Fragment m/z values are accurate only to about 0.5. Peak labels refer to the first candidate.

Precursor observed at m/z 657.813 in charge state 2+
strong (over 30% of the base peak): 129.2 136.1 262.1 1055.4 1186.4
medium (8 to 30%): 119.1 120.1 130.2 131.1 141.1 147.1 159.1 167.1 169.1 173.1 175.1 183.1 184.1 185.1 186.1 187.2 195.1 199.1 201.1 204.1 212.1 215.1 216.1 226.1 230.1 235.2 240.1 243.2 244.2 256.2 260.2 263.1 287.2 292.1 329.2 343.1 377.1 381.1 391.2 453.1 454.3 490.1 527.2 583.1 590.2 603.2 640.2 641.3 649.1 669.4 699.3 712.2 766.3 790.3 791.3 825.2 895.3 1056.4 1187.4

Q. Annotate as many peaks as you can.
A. y1 +R = 175.1, y2 +S = 262.1, y3 +D = 377.1, y4 +I = 490.1, y5 +I = 603.2, y6 +Y = 766.3, y7 +E = 895.3, y8 +C[Carbamidomethyl] = 1055.4, y9 +M = 1186.4, b2 +KM = 260.2, b5 +C[Carbamidomethyl]EY = 712.2, b6 +I = 825.2, imm(Y) = 136.1, y8 isotope = 1056.4, y9 isotope = 1187.4

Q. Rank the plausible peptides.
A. KMC[Carbamidomethyl]EYIIDSR
Certainty: secure, 99%

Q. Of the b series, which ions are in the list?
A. b2, b5 and b6.

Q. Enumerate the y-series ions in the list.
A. y1, y2, y3, y4, y5, y6, y7, y8 and y9.

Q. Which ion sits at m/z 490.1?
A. The ion at m/z 490.1 is y4, corresponding to the last 4 residues (IDSR), charge 1+.